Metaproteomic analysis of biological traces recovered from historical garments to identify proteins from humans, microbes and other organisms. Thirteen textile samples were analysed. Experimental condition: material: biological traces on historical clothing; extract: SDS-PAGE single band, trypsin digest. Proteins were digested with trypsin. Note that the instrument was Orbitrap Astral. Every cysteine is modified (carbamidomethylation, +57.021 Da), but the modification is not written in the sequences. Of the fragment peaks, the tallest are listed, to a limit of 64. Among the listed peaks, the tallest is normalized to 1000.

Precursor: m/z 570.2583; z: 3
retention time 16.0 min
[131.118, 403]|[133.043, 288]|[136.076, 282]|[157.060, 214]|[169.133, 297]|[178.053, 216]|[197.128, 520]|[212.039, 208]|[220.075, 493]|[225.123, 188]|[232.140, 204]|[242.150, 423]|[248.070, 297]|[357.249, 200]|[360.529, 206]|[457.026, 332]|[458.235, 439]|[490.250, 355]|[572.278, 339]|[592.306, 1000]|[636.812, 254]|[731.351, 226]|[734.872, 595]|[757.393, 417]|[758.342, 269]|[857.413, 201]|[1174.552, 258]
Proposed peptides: {"CSYDPDTLGKNPEGR": 0.90}
Molecular formula: C70H109N21O27S | Explained intensity: 44% | Backbone bonds with an ion: 6 of 14 | Order not shown by the fragments: C1-S2, Y3-D4, P5-L8, G9-K10, P12-E13, G14-R15
Matched peaks: 133.043 a1, 136.076 Imm-Y, 220.075 a2, 232.140 y2, 248.070 b2, 458.235 y4, 572.278 y5, 592.306 y11 2+, 731.351 y13 2+, 757.393 y7